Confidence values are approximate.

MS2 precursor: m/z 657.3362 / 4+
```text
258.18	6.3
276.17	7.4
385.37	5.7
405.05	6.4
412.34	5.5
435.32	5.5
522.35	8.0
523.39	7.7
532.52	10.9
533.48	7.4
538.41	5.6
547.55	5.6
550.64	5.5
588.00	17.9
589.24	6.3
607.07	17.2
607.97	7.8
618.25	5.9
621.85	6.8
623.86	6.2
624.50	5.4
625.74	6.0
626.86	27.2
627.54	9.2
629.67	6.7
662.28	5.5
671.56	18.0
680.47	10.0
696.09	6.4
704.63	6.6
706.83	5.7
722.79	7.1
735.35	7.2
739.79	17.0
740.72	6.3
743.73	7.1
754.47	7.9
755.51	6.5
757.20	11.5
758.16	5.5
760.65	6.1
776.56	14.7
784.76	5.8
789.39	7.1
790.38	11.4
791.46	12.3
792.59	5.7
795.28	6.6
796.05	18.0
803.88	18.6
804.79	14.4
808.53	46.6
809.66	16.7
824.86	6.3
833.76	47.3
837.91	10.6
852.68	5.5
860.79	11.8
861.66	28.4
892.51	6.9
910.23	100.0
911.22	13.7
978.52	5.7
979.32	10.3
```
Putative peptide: KNDLSLHPDETSDRLEMIFIPR (firm)
PTMs: none
Chemical formula: C114H184N32O37S
Calculated mass: 2625.3221 Da
Precursor mass error: -2.4 ppm
Share of listed intensity explained: 49%
Order taken from the database: N2-D3, L4-L6, P8-D9, T11-D13, R14-E16, M17-I18, I20-R22
Annotated peaks: y3 = 385.37 | y4 = 532.52 | y9++ = 588.00 | y5-H2O = 627.54 | b6 = 671.56 | y12++ = 739.79 | y19+++ = 757.20 | y6 = 776.56 | b7-NH3 = 791.46 | b7-NH3 isotope = 792.59 | y13++ = 803.88 | b7 = 808.53 | b7 isotope = 809.66 | y21+++ = 833.76 | y14++ or b15++ = 861.66 | y15++ = 910.23

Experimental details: Sample source (organism): Ovis aries. Sample details: strain: Ile-de-France; material: granulosa cells from preovulatory follicles; fraction: gel band 1. The peptides come from proteins digested with trypsin. Spectra were acquired on LTQ Orbitrap Velos. The fragment scans are low resolution (about ±0.5 m/z).